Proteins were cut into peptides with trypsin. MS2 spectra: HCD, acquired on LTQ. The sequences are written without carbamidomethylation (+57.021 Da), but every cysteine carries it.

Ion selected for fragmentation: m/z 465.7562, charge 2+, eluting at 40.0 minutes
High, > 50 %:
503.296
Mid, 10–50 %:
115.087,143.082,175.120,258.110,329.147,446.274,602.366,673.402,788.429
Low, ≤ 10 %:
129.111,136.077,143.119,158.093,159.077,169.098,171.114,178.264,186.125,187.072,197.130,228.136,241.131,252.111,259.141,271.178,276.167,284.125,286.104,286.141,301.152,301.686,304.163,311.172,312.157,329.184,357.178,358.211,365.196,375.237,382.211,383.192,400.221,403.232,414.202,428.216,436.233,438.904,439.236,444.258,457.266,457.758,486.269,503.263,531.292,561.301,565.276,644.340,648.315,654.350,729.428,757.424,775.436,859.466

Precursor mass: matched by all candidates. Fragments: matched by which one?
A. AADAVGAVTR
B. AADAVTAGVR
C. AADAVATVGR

Choice A, AADAVGAVTR. Matches among the b and y ions: 14 for A, 11 for B and 11 for C.

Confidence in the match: 99%
Explained peaks: a(2) 115.087, b(2) 143.082, int(AV-CO) 143.119, y(1)-NH3 158.093, int(AD-CO) 159.077, int(AV) 171.114, y(1) 175.120, int(AD) 187.072, int(AVG) 228.136, b(3) 258.110, y(2)-NH3 259.141, y(2) 276.167, int(DAV) 286.141, a(4) 301.152, y(6)++ 301.686, b(4) 329.147, int(GAVT) 329.184, int(ADAV) 357.178, y(3)-NH3 358.211, y(3) 375.237, a(5) 400.221, b(5) 428.216, y(4) 446.274, y(5)-NH3 486.269, y(5) 503.296, y(6) 602.366, y(7) 673.402, y(8) 788.429, y(9) 859.466